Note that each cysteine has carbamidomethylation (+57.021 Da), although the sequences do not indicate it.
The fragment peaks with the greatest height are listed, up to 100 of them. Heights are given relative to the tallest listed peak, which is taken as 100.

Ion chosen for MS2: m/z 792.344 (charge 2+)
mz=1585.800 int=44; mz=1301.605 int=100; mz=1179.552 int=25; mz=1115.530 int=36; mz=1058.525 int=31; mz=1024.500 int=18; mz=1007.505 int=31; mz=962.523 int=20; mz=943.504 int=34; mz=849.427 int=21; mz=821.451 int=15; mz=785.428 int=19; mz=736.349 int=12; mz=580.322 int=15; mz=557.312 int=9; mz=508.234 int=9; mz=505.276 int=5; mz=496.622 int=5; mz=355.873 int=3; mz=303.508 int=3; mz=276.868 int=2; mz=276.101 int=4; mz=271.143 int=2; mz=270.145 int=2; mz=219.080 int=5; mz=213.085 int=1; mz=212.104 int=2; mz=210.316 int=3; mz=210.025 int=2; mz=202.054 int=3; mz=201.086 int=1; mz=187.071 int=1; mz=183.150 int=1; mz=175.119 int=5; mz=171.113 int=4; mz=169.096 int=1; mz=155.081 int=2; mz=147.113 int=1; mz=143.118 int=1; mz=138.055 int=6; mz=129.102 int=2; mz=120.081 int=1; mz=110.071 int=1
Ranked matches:
- AM[Oxidation]GEGDSALDIM[Oxidation]WR (confidence 0.99)
Elemental formula: C65H102N18O24S2
Calculated mass: 1582.6756 Da
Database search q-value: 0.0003
Organism: Chlamydomonas reinhardtii
Neutral mass: 1582.673 Da
Ions assigned: 943.504 is y8-CH4SO; 1058.525 is y9-CH4SO; 1007.505 is y8; 1179.552 is y10; 849.427 is y6; 785.428 is y6-CH4SO; 736.349 is y5; 508.234 is y3; 219.080 is b2; 175.119 is y1; 276.101 is b3; 212.104 is b3-CH4SO; 155.081 is b2-CH4SO

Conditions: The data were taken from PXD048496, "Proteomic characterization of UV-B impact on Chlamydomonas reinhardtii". organism=Chlamydomonas reinhardtii. Conditions of this sample: material: cells, membrane-enriched pellet; treatment: UV-B; time: 16 h; medium: High Salt Medium. The protein sample was treated with trypsin for digestion. What were the spectra measured on? Q Exactive HF.